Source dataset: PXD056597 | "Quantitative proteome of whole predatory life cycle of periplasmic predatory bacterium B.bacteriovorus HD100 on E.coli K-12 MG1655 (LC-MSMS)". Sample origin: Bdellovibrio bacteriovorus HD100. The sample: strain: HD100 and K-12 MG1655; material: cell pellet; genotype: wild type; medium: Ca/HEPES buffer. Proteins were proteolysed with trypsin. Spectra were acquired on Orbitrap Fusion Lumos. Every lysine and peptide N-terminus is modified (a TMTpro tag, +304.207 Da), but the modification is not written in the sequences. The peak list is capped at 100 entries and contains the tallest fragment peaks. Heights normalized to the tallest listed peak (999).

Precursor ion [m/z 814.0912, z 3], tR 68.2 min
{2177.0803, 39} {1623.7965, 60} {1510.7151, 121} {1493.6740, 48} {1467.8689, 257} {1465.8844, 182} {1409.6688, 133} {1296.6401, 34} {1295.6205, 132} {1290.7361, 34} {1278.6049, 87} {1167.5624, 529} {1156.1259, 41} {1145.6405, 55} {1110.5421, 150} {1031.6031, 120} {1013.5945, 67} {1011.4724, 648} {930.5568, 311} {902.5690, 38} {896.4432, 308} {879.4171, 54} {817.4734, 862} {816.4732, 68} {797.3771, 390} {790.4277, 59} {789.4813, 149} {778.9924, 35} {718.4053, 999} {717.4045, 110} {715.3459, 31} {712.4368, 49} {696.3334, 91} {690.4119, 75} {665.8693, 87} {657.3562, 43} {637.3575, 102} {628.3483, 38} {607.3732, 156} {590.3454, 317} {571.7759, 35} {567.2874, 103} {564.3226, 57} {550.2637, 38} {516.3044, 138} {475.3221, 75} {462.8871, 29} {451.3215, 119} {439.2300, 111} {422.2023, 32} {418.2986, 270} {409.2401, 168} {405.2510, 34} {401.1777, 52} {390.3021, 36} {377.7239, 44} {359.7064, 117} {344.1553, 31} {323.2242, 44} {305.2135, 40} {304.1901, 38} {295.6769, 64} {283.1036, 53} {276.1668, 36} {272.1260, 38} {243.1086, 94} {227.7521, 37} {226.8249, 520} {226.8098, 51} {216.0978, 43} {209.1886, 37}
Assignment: IGDQVLTNQGVDVTEQYTR
Chance of being right: 0.99
Formula: C98[13C]7H171N27[15N]2O37
Monoisotopic mass: 2439.2566 Da
Error: -2.0 ppm
Explained intensity: 69%
Bond coverage: 17 of 18
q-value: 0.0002
Stretches of unproven order: T18-R19
Ion assignments:
  216.10 TN internal
  243.11 NQ internal
  272.13 GVD internal
  276.17 y2
  305.21 whole tag
  344.16 TNQ internal
  390.30 a1
  401.18 TNQG internal
  418.30 b1
  422.20 y3-NH3
  439.23 y3
  475.32 b2
  550.26 y4-NH3
  567.29 y4
  590.35 b3
  690.41 a4
  696.33 y5
  718.41 b4
  789.48 a5
  797.38 y6
  817.47 b5
  879.42 y7-NH3
  896.44 y7
  930.56 b6
  1011.47 y8
  1013.59 b7-H2O
  1031.60 b7
  1110.54 y9
  1145.64 b8
  1167.56 y10
  1278.60 y11-NH3
  1295.62 y11
  1409.67 y12
  1493.67 y13-NH3
  1510.72 y13
  1623.80 y14